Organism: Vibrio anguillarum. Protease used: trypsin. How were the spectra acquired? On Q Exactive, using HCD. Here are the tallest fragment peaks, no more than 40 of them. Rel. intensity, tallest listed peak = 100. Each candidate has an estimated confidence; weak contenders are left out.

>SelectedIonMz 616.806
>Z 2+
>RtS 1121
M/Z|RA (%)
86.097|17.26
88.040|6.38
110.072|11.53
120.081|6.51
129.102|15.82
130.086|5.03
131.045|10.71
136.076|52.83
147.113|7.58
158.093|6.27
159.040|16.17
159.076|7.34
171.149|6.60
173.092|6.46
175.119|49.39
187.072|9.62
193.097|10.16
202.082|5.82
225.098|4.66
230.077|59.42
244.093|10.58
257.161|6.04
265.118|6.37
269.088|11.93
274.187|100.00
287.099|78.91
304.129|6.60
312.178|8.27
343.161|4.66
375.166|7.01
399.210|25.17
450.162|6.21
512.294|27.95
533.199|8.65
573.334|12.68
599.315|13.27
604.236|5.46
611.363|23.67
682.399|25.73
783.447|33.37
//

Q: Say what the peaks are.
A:
* 175.12 = y1+ +R
* 312.18 = y2+ +H
* 399.21 = y3+ +S
* 512.29 = y4+ +I
* 611.36 = y5+ +V
* 682.40 = y6+ +A
* 783.45 = y7+ +T
* 159.04 = b1+ +(+43.01)-D
* 230.08 = b2+ +A
* 287.10 = b3+ +G
* 450.16 = b4+ +Y
* 158.09 = y1-NH3+
* 269.09 = b3-H2O+
* 533.20 = b5-H2O+
* 604.24 = b6-H2O+
* 131.05 = a1+
* 202.08 = a2+
* 173.09 = TA internal
* 225.10 = SH internal
* 265.12 = YT internal
* 86.10 = L/I immonium
* 88.04 = D immonium
* 110.07 = H immonium
* 136.08 = Y immonium

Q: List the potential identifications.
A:
1) (+43.01)-DAGYTAVISHR | fairly confident

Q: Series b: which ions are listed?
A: b1, b2, b3 and b4.

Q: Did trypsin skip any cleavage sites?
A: The peptide contains none.

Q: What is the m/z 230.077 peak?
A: m/z 230.077 corresponds to b2+, i.e. the first 2 residues (DA), charge 1+.

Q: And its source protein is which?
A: Enolase (eno, A0A191W6B1), residues 362 to 372.